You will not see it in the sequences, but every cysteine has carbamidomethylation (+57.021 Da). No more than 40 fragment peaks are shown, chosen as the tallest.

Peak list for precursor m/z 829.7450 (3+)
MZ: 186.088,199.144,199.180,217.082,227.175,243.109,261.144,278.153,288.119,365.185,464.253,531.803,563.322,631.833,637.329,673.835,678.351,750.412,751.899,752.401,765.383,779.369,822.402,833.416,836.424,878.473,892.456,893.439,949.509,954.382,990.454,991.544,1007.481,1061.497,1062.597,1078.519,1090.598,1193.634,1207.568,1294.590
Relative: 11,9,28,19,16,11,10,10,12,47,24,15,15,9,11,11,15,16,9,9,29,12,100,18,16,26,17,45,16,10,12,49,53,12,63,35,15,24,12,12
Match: LLSGEHIGALAMSEANAGSDVVSMK (99%)
Modified residues: none | Chemical formula: C104H175N29O37S2 | Calculated mass: 2486.2145 Da | Precursor error: -0.5 ppm | Source protein: Isovaleryl-CoA dehydrogenase, mitochondrial (NEMVEDRAFT_v1g194219, A7SWC2) | Measured neutral mass: 2486.213 Da | Order not shown by the fragments: S3-H6, G8-A9, L10-A11, M24-K25
Ion assignments: [(186.088, "AN internal"), (199.144, "VV internal"), (199.180, "a2"), (217.082, "SE internal"), (227.175, "b2"), (243.109, "NAG internal"), (278.153, "y2"), (288.119, "SEA internal"), (365.185, "y3"), (464.253, "y4"), (531.803, "b11²⁺"), (563.322, "y5"), (631.833, "b13-H2O²⁺"), (637.329, "b6"), (678.351, "y6"), (750.412, "b7"), (765.383, "y7"), (822.402, "y8"), (833.416, "b17²⁺"), (878.473, "b9"), (893.439, "y9"), (990.454, "y10-NH3"), (1007.481, "y10"), (1061.497, "y11-NH3"), (1062.597, "b11"), (1078.519, "y11"), (1193.634, "b12"), (1207.568, "y12"), (1294.590, "y13")]

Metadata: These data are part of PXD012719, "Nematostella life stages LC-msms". The analysed material came from Nematostella vectensis. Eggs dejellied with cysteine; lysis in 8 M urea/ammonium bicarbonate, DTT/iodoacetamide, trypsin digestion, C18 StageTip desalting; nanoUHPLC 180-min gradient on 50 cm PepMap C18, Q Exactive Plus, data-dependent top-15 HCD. The enzyme used for digestion was trypsin. Fragmented by HCD.